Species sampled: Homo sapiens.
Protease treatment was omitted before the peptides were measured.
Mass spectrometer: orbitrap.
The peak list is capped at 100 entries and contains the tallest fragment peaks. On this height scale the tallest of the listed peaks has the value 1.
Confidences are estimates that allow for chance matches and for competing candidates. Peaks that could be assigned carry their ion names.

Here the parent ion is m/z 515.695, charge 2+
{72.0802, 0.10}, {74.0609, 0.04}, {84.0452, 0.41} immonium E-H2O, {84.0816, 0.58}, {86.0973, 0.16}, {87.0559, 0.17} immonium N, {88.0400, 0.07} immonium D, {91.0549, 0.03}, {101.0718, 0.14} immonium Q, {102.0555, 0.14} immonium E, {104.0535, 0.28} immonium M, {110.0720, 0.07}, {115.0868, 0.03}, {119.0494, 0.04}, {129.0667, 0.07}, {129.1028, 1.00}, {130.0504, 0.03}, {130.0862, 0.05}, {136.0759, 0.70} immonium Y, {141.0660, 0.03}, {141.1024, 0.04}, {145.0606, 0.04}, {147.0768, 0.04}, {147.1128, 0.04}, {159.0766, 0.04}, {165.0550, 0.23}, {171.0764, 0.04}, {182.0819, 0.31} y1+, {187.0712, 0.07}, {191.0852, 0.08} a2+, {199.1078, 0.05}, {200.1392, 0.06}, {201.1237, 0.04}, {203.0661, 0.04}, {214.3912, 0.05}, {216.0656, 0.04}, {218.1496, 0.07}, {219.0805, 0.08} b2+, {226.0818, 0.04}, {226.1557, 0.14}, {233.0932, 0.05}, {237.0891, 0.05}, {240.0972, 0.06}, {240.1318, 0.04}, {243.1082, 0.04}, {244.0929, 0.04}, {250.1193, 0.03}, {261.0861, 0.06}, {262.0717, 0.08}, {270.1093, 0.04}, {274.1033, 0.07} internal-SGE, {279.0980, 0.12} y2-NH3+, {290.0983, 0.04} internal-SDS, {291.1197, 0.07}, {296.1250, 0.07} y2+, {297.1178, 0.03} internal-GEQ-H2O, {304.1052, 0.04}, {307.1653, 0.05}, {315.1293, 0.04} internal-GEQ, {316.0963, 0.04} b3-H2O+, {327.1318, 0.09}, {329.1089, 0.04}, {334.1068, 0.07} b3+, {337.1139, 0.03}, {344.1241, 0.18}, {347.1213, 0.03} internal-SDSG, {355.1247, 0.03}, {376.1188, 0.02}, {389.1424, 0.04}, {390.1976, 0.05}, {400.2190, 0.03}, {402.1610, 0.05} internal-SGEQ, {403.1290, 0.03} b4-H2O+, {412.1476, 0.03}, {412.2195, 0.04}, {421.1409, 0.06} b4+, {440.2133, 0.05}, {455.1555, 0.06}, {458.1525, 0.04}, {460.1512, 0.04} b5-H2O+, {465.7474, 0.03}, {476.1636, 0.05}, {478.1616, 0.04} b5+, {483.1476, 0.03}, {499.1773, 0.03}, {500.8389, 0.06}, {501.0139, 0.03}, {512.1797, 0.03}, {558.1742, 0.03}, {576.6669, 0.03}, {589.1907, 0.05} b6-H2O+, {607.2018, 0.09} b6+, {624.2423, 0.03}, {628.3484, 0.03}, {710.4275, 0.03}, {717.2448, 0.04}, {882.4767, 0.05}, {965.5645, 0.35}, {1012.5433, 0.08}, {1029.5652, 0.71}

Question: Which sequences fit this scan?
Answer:
  MSDSGEQNY (very strong)

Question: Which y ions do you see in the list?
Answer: y1 and y2.

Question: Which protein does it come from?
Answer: Transformer-2 protein homolog beta (TRA2B, P62995), residues 1 to 9.

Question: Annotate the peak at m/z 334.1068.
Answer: Assignment for m/z 334.1068: b3+, i.e. the first 3 residues (MSD), charge 1+.